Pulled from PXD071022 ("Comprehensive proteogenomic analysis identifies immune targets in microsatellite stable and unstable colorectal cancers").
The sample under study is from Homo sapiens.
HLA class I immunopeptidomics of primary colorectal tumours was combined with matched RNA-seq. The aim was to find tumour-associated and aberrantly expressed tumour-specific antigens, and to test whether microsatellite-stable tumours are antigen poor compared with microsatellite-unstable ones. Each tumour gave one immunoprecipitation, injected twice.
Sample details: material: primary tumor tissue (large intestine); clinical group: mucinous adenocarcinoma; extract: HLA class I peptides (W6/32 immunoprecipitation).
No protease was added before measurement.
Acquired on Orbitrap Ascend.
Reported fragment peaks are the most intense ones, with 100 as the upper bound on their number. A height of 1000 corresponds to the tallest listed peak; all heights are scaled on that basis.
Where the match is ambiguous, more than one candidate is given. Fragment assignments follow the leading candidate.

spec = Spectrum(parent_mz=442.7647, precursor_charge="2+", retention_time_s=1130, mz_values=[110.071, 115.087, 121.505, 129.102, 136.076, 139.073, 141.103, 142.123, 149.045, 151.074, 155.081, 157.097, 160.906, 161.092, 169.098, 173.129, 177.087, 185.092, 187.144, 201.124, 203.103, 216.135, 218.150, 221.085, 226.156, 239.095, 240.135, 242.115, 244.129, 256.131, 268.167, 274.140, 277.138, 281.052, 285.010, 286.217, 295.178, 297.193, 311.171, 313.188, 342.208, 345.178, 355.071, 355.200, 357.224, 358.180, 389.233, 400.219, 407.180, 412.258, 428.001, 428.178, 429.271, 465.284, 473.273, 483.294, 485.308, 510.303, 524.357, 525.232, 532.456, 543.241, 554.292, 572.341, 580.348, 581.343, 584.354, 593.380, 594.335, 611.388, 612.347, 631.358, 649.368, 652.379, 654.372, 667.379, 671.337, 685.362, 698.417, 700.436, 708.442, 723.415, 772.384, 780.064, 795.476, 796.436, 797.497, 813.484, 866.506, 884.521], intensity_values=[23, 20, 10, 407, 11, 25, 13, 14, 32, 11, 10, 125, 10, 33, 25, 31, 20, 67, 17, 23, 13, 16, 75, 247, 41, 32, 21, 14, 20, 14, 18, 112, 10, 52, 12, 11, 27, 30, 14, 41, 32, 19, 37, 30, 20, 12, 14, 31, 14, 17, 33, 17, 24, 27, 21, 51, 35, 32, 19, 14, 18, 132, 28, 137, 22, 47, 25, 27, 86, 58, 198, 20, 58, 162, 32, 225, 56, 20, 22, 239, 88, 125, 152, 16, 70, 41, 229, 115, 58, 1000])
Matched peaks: 157.097 [a2+], 177.087 [y2+], 185.092 [b2+], 256.131 [y3-H2O+], 274.140 [y3+], 295.178 [b3-H2O+], 297.193 [b6-H2O++], 313.188 [b3+], 342.208 [y7-NH3++], 345.178 [y4+], 389.233 [b8-H2O++], 412.258 [b4+], 473.273 [y5+], 524.357 [PKVKA internal], 572.341 [y6+], 593.380 [b6-H2O+], 611.388 [b6+], 700.436 [y7+], 708.442 [b7+], 795.476 [b8+], 797.497 [y8+], 884.521 [precursor+]
Suggested sequence: SPKVKAPSA, very likely; else SPKSPGLKA, long shot
The evidence is split between these peptides.
Modified residues: none; Theoretical neutral mass: 883.5127 Da; Precursor mass error: +2.4 ppm; Share of listed intensity explained: 42%; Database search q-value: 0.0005; Measured neutral mass: 883.515 Da; Order not fixed by the main ion series: none